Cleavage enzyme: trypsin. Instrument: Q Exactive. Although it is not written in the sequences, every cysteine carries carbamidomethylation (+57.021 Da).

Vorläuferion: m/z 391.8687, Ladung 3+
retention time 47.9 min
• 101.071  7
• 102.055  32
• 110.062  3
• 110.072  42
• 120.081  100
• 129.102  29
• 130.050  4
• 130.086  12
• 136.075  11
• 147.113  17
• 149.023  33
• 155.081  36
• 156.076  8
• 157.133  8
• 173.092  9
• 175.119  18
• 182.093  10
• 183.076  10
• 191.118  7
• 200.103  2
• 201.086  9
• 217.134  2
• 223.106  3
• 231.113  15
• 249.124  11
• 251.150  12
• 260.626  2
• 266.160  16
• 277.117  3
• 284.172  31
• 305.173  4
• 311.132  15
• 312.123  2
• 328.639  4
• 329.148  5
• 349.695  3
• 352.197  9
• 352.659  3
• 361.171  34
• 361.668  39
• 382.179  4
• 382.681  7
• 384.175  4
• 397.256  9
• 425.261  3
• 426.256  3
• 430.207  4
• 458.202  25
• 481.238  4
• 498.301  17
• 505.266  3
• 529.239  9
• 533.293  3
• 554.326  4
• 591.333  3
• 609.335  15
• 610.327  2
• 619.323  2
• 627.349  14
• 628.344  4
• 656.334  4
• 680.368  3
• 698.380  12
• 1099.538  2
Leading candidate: QAEFAETLHK - 0.99
Mass error: +1.4 ppm
Intensity explained: 64%
Bond coverage: 8 of 9
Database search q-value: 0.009
Neutral mass: 1172.584 Da
Residues the ladder does not order: Q1-A2
Marked peaks: 101.071 (a1), 102.055 (immonium E), 110.072 (immonium H), 120.081 (immonium F), 129.102 (y1-H2O), 130.086 (y1-NH3), 147.113 (y1), 173.092 (AE-CO internal), 182.093 (b2-H2O), 183.076 (b2-NH3), 200.103 (b2), 201.086 (AE internal), 249.124 (EF-CO internal), 251.150 (LH internal), 266.160 (y2-H2O), 277.117 (EF internal), 284.172 (y2), 305.173 (y5-H2O^2), 311.132 (b3-H2O), 312.123 (b3-NH3), 329.148 (b3), 349.695 (y6^2), 352.197 (TLH internal), 397.256 (y3), 458.202 (b4-H2O), 481.238 (ETLH internal), 498.301 (y4), 529.239 (b5-H2O), 609.335 (y5-H2O), 610.327 (y5-NH3), 627.349 (y5), 680.368 (y6-H2O), 698.380 (y6)